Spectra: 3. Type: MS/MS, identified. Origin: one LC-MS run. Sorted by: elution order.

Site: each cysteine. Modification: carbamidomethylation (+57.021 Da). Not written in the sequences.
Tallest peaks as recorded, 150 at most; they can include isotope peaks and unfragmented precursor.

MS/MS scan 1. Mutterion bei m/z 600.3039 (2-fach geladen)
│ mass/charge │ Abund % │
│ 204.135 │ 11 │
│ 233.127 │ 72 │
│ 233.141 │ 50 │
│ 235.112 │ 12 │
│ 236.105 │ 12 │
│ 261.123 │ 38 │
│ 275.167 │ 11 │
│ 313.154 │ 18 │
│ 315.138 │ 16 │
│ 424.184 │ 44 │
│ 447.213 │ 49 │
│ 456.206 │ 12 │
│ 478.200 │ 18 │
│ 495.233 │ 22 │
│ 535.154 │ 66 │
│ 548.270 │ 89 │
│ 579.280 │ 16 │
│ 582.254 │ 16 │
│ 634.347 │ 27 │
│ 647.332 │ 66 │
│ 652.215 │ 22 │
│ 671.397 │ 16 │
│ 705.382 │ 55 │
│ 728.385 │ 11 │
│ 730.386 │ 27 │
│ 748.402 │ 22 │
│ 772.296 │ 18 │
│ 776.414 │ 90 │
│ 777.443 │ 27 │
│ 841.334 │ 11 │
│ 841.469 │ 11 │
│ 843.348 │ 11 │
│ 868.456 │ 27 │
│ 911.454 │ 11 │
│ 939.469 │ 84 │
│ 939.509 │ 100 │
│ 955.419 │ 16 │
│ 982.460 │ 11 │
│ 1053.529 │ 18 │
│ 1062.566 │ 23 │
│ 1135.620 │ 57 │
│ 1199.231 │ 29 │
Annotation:
mz,ion
261.12,b2
424.18,b3
495.23,b4
634.35,y6
705.38,y7
776.41,y8
939.47,y9
Call: M[Oxidation]IYAASTDAIK
Confidence: fairly high
Modified residues: oxidation on M1

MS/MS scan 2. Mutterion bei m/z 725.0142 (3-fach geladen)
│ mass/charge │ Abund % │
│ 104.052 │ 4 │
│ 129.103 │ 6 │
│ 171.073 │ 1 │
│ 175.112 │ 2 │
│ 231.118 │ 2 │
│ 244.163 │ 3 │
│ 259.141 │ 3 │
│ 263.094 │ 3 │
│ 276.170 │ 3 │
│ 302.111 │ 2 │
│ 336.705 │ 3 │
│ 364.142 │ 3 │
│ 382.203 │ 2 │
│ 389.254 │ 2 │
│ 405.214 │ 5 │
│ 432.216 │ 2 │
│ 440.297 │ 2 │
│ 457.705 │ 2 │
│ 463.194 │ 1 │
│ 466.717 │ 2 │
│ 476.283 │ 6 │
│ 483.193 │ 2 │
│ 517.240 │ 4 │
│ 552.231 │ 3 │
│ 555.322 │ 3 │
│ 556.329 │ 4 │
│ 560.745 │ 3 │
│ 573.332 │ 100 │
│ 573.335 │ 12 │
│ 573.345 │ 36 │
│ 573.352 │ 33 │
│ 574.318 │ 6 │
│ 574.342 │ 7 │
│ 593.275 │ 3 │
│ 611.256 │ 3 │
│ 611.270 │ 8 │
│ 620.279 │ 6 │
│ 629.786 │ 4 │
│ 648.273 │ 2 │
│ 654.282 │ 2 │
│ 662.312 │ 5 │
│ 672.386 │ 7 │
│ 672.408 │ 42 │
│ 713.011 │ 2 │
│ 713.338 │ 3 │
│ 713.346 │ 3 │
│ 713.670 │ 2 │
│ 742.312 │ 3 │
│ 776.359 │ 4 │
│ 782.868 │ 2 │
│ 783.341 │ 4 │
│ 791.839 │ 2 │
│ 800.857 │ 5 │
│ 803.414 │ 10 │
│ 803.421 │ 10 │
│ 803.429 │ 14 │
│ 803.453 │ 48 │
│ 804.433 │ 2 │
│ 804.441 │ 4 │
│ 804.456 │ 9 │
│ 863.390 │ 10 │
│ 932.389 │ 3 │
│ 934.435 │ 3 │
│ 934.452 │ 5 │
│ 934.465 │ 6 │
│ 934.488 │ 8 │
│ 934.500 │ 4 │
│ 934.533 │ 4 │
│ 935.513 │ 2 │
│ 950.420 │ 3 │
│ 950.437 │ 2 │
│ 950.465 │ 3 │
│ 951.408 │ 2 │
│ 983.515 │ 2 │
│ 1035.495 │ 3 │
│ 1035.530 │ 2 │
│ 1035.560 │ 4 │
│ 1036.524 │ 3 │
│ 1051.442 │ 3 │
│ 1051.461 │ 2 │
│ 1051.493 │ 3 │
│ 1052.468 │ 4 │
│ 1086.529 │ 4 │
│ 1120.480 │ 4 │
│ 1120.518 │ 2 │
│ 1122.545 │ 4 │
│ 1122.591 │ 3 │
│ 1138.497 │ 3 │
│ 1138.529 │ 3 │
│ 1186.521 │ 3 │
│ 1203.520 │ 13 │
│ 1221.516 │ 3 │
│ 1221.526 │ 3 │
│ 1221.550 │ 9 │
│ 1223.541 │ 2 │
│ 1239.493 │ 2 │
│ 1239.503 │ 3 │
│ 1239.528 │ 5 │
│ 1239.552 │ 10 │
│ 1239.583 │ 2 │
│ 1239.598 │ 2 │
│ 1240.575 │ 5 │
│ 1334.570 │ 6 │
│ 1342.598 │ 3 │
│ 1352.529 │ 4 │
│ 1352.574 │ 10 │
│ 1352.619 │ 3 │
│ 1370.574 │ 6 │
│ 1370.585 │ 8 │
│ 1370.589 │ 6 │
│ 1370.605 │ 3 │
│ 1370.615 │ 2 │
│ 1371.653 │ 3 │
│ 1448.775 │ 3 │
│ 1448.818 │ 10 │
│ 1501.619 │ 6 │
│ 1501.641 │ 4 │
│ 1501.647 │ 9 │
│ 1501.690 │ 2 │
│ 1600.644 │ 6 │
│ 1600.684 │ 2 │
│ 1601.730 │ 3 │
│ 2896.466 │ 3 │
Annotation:
mz,ion
104.05,Imm-M
259.14,b2-17
276.17,b2
336.71,y6(2+)
389.25,y3
405.21,b3
466.72,b8-18(2+)
476.28,y4
517.24,b9-18(2+)
555.32,y5-18
560.75,b10-18(2+)
573.34,y5
611.27,b11-18(2+)
620.28,b11(2+)
662.31,b5
672.41,y6
742.31,b13-18(2+)
776.36,b6
791.84,b14-18(2+)
800.86,b14(2+)
803.45,y7
804.46,y7 iso1
863.39,b7
934.49,y8
950.42,b8
1035.53,y9
1051.46,b9
1120.48,b10-18
1138.50,b10
1221.55,b11-18
1239.55,b11
1342.60,a12
1352.57,b12-18
1370.59,b12
1501.62,b13
1600.68,b14
Call: KFEEQNSSTSTMMVPSITR
Confidence: high
Modified residues: none

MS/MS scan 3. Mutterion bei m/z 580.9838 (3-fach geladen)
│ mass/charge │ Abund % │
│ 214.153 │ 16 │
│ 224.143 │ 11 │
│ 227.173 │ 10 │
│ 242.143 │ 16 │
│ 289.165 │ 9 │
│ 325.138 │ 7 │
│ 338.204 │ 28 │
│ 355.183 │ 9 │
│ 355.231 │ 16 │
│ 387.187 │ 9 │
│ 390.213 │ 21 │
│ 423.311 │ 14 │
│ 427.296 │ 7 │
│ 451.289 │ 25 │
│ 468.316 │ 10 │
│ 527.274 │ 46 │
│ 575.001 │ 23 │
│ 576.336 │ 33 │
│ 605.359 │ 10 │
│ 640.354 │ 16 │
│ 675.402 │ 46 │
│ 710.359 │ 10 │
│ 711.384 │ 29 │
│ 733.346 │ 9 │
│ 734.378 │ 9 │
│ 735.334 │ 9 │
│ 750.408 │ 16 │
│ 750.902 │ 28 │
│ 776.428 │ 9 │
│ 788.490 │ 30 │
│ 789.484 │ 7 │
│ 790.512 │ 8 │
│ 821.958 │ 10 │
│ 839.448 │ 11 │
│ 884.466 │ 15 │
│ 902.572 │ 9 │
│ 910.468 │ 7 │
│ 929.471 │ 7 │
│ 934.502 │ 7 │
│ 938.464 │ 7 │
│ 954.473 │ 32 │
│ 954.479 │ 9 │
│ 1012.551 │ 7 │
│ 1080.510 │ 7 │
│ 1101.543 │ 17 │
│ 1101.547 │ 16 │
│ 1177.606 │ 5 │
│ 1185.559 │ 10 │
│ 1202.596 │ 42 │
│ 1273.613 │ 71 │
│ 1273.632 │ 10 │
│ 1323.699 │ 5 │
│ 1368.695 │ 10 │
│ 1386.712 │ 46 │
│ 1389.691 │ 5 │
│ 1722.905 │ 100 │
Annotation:
mz,ion
214.15,a2
224.14,b2-18
289.17,y2
338.20,b3-17
355.23,b3
390.21,y3
451.29,b4-17
468.32,b4
527.27,y4
640.35,y5
711.38,y6
750.41,y13(2+)
839.45,y7
954.47,y8
1012.55,b9-18
1101.54,y9
1185.56,y10-17
1202.60,y10
1273.63,y11
1368.70,y12-18
1386.71,y12
Call: QLLLATFDQAIHTNR
Confidence: high
Modified residues: none

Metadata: The sample is from Fasciola hepatica. The study characterises the protein cargo of extracellular vesicles released in vitro by adult Fasciola hepatica and isolated by a gravity flow dialysis method, comparing it with vesicles from differential centrifugation, and tests their immunomodulatory effects on murine dendritic cells. The deposited data are a shotgun proteomics identification of the gravity-flow vesicles. Experimental condition: material: extracellular vesicles from excretory-secretory products; time: adult stage, 5 h culture; extract: gravity flow dialysis isolation. Digestion protease: trypsin.